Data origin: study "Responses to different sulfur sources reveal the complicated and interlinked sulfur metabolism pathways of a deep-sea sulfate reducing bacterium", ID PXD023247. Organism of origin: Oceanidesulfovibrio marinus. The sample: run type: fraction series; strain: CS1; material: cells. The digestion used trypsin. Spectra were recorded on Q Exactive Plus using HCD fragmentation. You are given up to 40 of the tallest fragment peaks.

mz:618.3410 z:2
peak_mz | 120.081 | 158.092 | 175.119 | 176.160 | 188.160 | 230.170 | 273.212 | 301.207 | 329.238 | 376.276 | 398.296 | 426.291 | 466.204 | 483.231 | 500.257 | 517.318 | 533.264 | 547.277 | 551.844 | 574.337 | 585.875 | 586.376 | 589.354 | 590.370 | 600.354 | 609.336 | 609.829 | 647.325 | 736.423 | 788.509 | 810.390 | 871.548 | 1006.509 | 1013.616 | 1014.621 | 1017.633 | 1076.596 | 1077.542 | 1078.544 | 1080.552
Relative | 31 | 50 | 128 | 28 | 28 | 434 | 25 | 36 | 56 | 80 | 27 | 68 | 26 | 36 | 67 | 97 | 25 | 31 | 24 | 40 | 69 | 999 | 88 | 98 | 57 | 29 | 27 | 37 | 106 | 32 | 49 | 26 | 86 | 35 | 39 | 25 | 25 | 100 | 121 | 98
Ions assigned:
- y1, 175.119
- y5, 500.257
- y6, 647.325
- y7, 810.390
- b2, 426.291
- b3, 589.354
- b4, 736.423
- y1-NH3, 158.092
- y5-NH3, 483.231
- a2, 398.296
- p-H2O++, 609.336
- p-NH3++, 609.829
- immonium F, 120.081
- whole tag, 230.170
Leading candidate: (tmt)-PVYFPGNGR
Confidence: high
Modified residues: a TMT 6/10/11-plex tag on the N-terminus
Calculated mass: 1234.6661 Da
Precursor error: +1.1 ppm
Matched intensity: 34%
From protein: Pyruvate kinase (pyk, A0A6P1ZEY1)
Observed mass: 1234.667 Da
Order not fixed by the main ion series: P1-V2, P5-G8